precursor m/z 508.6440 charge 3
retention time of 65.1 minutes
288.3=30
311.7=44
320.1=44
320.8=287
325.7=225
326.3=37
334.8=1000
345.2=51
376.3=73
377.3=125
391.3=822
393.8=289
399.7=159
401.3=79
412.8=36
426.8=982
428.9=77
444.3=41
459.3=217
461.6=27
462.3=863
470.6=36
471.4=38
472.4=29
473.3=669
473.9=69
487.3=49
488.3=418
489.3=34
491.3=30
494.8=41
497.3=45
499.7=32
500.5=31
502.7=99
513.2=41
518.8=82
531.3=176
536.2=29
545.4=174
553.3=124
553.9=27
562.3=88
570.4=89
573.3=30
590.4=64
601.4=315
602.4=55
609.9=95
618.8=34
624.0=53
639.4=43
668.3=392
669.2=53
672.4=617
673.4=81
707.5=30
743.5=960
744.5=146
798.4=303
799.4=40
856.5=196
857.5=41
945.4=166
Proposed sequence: [+229.1629]-DVSHLAALSLLR (prob. 99%)
Modified residues: a TMT 6/10/11-plex tag on the N-terminus; Calculated mass: 1522.9034 Da; Error: +4.4 ppm; Matched intensity: 69%; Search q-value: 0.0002; Taxon: Mus musculus; Precursor neutral mass: 1522.910 Da; Residues whose order the peaks leave open: L11-R12
Identified fragments: 288.3 -> y2, 334.8 -> b4^2+, 345.2 -> b1, 391.3 -> b5^2+, 401.3 -> y3, 426.8 -> b6^2+, 428.9 -> y8^2+, 444.3 -> b2, 462.3 -> b7^2+, 488.3 -> y4, 489.3 -> y4 isotope, 497.3 -> y9^2+, 502.7 -> precursor-18^3+, 518.8 -> b8^2+, 531.3 -> b3, 553.3 -> b9-18^2+, 562.3 -> b9^2+, 590.4 -> y11^2+, 601.4 -> y5, 602.4 -> y5 isotope, 609.9 -> b10-18^2+, 668.3 -> b4, 669.2 -> b4 isotope, 672.4 -> y6, 673.4 -> y6 isotope, 743.5 -> y7, 744.5 -> y7 isotope, 856.5 -> y8, 857.5 -> y8 isotope

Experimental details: Sample: Mus musculus. Digestion protease: trypsin. Acquisition details: instrument LTQ Orbitrap Velos, fragmentation CID. Fragment tolerance: 0.5 m/z.